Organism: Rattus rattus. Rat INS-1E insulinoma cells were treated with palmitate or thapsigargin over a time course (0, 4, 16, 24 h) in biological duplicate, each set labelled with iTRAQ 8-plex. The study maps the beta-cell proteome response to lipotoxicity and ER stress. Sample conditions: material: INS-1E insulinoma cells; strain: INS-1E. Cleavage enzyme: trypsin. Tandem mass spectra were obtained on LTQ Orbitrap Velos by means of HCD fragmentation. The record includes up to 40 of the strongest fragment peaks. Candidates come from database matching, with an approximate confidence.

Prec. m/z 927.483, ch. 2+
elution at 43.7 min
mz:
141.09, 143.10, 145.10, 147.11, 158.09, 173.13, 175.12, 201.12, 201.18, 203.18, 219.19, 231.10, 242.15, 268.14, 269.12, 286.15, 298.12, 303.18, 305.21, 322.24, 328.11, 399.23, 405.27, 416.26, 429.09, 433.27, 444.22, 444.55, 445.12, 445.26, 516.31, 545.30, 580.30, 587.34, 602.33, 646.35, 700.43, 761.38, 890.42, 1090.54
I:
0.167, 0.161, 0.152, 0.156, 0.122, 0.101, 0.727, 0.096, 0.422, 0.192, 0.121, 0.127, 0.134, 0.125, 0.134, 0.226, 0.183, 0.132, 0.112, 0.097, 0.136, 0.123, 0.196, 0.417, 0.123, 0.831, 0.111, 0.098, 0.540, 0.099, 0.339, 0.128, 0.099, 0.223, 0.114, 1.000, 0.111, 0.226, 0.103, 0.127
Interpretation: [+304.2054]-QM[+15.9949]ALSLEDTELQR
Match confidence: 0.99
Formula: C70[13C]7H132N21[15N]O28S
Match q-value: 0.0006
Neutral mass: 1852.951 Da
Peak assignments: 158.09 -> y1-NH3 | 173.13 -> internal-LS-CO | 175.12 -> y1 | 201.12 -> internal-LS | 231.10 -> internal-TE | 242.15 -> internal-LQ | 286.15 -> y2-NH3 | 303.18 -> y2 | 305.21 -> intact tag | 399.23 -> y3-NH3 | 405.27 -> a1 | 416.26 -> y3 | 433.27 -> b1 | 516.31 -> b2-CH4SO | 545.30 -> y4 | 580.30 -> b2 | 587.34 -> b3-CH4SO | 646.35 -> y5 | 700.43 -> b4-CH4SO | 761.38 -> y6 | 890.42 -> y7 | 1090.54 -> y9